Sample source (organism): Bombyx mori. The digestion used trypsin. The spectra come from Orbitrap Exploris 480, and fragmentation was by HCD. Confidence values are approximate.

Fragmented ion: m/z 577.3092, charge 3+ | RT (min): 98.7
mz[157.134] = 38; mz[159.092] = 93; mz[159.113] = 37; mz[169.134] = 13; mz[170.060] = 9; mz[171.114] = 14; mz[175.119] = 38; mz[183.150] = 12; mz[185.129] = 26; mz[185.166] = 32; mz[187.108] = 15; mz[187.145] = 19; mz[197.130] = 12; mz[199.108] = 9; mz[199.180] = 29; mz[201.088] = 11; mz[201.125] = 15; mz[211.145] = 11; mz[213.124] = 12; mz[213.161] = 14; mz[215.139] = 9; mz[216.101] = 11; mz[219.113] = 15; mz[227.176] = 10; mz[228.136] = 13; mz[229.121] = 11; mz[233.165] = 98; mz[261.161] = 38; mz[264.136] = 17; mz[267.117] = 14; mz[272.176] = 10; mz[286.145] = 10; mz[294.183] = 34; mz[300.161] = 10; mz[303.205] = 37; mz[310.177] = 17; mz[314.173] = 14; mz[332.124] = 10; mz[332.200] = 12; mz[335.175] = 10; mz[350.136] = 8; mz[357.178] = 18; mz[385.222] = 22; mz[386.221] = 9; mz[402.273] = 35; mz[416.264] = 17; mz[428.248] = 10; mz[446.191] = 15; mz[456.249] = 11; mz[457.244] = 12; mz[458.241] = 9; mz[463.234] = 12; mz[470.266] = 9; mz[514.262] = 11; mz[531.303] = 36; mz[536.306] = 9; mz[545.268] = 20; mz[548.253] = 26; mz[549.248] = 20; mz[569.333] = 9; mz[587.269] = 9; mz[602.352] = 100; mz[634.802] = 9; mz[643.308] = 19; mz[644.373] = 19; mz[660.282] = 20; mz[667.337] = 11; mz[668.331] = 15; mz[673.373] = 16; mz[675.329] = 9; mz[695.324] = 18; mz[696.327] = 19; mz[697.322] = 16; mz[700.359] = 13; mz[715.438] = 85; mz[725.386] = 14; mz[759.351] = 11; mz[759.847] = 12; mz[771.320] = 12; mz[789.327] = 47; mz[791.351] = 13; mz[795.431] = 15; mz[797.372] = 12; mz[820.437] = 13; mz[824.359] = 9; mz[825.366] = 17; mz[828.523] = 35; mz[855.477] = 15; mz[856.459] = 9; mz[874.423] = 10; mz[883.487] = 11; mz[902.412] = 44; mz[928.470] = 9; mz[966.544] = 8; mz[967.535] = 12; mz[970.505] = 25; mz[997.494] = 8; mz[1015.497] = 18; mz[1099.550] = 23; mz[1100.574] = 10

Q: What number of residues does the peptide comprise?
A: It contains 16 residues.

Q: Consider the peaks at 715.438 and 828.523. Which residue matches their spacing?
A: The observed gap, 113.085, agrees with the residue mass of leucine or isoleucine (L/I), 113.084.

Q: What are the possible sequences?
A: DSKDVDELLIAEVGVK
Match confidence: 90%

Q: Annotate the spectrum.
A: {"y3": 303.21, "internal IAE": 314.17, "internal AEVG": 357.18, "y4": 402.27, "b4": 446.19, "y6": 602.35, "b6": 660.28, "y7": 715.44, "b7-H2O": 771.32, "b7": 789.33, "y8": 828.52, "a8": 874.42, "b8": 902.41, "b9-H2O": 997.49, "b9": 1015.50}

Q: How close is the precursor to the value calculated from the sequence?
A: A theoretical m/z of 577.3121 puts the error at -5.1 ppm.

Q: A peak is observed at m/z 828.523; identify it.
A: The annotation at m/z 828.523 is y8, which stands for the last 8 residues (LIAEVGVK), charge 1+.

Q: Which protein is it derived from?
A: Endoplasmic reticulum resident protein 29 (A0A8R1WIC2), residues 67 to 82.

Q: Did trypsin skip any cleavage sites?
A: Missed after K3; count 1.